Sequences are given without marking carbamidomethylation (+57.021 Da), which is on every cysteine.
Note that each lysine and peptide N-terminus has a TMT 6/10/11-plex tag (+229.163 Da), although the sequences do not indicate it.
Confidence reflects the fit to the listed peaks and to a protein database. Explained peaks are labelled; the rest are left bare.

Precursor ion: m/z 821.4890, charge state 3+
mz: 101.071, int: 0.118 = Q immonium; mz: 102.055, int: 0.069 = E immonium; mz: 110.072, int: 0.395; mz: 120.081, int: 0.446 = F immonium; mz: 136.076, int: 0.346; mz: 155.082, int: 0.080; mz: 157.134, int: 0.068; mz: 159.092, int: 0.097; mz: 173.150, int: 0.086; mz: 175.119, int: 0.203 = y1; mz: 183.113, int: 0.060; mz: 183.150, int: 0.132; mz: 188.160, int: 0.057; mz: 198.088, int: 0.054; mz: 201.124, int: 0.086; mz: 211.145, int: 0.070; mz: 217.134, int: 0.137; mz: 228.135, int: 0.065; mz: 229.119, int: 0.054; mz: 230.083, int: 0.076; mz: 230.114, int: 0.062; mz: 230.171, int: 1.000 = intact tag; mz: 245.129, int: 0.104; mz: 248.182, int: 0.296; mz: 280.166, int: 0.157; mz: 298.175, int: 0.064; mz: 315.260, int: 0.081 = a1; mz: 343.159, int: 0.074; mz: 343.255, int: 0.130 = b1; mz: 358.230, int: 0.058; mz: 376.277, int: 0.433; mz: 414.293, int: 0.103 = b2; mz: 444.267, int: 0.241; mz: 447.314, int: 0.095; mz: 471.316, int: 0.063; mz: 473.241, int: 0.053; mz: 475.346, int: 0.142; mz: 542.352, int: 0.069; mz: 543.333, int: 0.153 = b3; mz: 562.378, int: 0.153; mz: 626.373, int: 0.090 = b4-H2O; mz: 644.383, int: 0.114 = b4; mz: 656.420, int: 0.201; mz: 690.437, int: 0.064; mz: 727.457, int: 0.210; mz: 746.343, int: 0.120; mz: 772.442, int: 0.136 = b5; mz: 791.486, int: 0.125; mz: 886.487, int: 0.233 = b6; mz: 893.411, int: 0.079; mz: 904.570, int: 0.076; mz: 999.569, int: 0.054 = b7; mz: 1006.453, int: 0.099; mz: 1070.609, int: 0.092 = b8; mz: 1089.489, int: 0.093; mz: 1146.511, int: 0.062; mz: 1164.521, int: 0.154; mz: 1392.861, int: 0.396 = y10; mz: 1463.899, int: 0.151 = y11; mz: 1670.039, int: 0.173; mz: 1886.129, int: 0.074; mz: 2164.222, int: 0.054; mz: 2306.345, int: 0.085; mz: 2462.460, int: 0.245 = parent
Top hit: LAETQNIAPSFVKGFLLR
Probability: 99%
Elemental formula: C109[13C]8H190N26[15N]2O29
Backbone bonds with an ion: 9 of 17
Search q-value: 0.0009
Source protein: ATP-dependent zinc metalloprotease YME1L1 (YME1L1, Q96TA2)
Location: 225-242
Protein's organism: Homo sapiens
Residues whose order the peaks leave open: P9-L17

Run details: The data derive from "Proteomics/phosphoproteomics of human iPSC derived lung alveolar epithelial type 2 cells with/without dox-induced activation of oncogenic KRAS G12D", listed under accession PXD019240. The material is from Homo sapiens. Conditions of this sample: strain: iPSC line with NKX2-1 GFP and SFTPC tdTomato reporters; material: iPSC-derived alveolar epithelial type 2 cells; genotype: doxycycline-inducible KRAS G12D in AAVS1; extract: whole proteome; tmt mix: doxycycline vs vehicle. Enzyme used for proteolysis: trypsin. MS/MS acquired on Q Exactive HF-X. Fragment m/z values are singly charged equivalents where a charge could be assigned, and as recorded otherwise.